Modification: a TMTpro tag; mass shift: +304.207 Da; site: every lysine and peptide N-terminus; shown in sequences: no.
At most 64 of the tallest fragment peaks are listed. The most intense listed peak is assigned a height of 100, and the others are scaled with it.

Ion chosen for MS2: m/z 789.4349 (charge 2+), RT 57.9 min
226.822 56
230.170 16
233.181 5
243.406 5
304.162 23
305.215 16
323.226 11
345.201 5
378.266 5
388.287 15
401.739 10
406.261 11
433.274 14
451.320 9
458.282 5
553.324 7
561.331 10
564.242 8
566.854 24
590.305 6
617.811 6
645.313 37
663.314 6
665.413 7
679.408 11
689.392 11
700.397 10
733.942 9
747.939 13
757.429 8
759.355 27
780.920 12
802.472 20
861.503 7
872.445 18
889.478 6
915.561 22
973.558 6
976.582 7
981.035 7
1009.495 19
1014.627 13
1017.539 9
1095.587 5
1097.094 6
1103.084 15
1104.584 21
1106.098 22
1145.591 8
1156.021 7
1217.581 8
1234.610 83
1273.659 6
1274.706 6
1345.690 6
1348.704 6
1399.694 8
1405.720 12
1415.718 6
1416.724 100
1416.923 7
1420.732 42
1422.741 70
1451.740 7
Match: QQQLIVMEER, 99%
Molecular formula: C61[13C]7H117N17[15N]2O21S | Precursor error: -1.0 ppm | Matched intensity: 20% | Cleavages seen: 7 of 9 | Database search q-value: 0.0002 | Residues the ladder does not order: M7-E8, E9-R10
Peak assignments: 304.162 = y2, 564.242 = y4, 663.314 = y5, 889.478 = y7, 1017.539 = y8, 1145.591 = y9, 433.274 = b1, 561.331 = b2, 689.392 = b3, 802.472 = b4, 915.561 = b5, 1014.627 = b6, 1274.706 = b8, 872.445 = y7-NH3, 780.920 = prec-NH3++, 305.215 = cleaved tag

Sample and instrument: The digest was prepared with trypsin. Instrument of acquisition: Orbitrap Fusion Lumos.